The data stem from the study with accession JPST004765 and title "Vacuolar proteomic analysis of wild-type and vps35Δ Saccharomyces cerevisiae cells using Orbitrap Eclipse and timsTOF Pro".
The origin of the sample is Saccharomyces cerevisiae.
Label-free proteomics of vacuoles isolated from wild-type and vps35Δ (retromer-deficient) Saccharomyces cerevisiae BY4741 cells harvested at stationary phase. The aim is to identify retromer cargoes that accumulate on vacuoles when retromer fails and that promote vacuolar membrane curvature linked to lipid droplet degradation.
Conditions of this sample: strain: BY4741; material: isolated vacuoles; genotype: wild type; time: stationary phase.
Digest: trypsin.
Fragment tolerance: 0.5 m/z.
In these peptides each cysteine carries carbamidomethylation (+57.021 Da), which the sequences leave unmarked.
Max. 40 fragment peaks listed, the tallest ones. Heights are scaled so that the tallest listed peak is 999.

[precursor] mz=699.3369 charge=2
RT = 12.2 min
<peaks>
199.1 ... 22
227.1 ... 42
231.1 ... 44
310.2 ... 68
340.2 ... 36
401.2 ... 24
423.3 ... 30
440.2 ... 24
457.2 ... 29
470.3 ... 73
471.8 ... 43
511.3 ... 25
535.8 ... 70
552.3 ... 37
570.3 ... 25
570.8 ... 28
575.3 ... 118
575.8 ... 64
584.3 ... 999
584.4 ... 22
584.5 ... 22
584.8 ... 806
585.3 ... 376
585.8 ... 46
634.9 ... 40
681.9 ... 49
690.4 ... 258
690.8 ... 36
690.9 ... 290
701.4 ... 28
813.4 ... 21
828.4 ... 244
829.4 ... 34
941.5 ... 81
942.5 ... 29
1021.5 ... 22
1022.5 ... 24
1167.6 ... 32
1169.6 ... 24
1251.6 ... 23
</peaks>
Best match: ETPELTEQWHK
Estimated confidence: confident
Calculated monoisotopic mass: 1396.6623 Da; Mass error: -2.2 ppm; Matched intensity: 51%; Source protein: Aspartate aminotransferase, cytoplasmic (AAT2, P23542); Observed mass: 1396.659 Da; Cleavage: one end was not made by the enzyme; Residues whose order the peaks leave open: T6-Q8, W9-K11
Peak labels: 231.1 b2 | 310.2 b3-H2O | 440.2 b4-NH3 | 457.2 b4 | 470.3 y3 | 535.8 y8(2+) | 552.3 b5-H2O | 570.3 b5 | 575.3 y9-H2O(2+) | 584.3 y9(2+) | 634.9 y10(2+) | 690.4 precursor-H2O(2+) | 828.4 y6 | 829.4 y6 M+1 | 941.5 y7 | 942.5 y7 M+1 | 1167.6 y9